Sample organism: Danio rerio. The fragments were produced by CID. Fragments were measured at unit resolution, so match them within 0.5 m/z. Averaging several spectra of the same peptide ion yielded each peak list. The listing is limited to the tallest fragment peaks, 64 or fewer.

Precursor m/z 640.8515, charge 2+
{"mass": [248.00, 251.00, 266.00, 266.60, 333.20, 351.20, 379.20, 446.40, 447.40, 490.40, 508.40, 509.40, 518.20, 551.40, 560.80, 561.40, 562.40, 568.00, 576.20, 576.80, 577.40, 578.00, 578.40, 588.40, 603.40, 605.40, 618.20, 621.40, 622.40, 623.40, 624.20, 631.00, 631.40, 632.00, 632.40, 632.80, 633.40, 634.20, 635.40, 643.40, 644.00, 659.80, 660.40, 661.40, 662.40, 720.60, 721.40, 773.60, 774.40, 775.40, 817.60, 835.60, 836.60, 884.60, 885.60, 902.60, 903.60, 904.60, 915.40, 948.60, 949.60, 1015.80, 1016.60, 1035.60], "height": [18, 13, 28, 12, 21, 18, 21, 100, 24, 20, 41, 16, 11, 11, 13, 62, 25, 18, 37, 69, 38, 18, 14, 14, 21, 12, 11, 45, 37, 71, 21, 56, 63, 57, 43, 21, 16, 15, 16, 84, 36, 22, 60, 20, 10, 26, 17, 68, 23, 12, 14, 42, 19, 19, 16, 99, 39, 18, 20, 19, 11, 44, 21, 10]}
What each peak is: 333.20 (y3); 379.20 (b4); 446.40 (y4); 447.40 (y4 isotope); 490.40 (b5-H2O); 508.40 (b5); 509.40 (b5 isotope); 561.40 (y5); 562.40 (y5 isotope); 576.80 (y10++); 603.40 (b6-H2O); 621.40 (b6); 632.00 (precursor-H2O++); 660.40 (y6); 661.40 (y6 isotope); 720.60 (b7); 773.60 (y7); 774.40 (y7 isotope); 817.60 (b8-H2O); 835.60 (b8); 836.60 (b8 isotope); 884.60 (y8-H2O); 902.60 (y8); 903.60 (y8 isotope); 948.60 (b9); 949.60 (b9 isotope); 1015.80 (y9); 1035.60 (b10)
Best match: AGHLELVDISAR (99%)
Chemical formula: C55H93N17O18; Theoretical neutral mass: 1279.6884 Da; Matched intensity: 54%